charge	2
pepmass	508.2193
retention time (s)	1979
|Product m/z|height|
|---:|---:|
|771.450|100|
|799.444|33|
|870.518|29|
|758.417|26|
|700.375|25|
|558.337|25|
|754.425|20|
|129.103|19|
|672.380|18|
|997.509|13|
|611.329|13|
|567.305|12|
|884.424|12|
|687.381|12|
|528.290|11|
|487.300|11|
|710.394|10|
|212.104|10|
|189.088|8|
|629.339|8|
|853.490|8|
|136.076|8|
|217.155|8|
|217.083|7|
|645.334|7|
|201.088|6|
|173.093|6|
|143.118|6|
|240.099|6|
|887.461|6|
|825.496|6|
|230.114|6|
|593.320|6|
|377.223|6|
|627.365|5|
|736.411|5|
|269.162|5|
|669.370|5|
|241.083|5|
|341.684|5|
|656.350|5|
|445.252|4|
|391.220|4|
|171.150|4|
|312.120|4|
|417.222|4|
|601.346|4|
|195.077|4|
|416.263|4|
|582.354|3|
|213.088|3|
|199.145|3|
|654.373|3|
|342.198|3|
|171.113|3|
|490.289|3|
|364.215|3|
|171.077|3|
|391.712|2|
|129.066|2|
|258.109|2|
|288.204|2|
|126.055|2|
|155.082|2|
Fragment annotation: 189.088 is a2, 217.083 is b2, 269.162 is y2
Peptide candidates:
1) SEAADSDAHL (40%)

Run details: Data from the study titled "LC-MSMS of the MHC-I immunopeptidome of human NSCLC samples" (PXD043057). The material is from Homo sapiens. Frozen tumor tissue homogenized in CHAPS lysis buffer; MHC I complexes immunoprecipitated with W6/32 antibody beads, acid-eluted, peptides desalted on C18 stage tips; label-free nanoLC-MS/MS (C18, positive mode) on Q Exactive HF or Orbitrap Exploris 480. Recorded for this sample: material: lung tumor tissue; clinical group: non-small cell lung carcinoma; extract: MHC class I immunoprecipitation (W6/32), eluted peptides. Take into account that no protease digestion was applied to these peptides.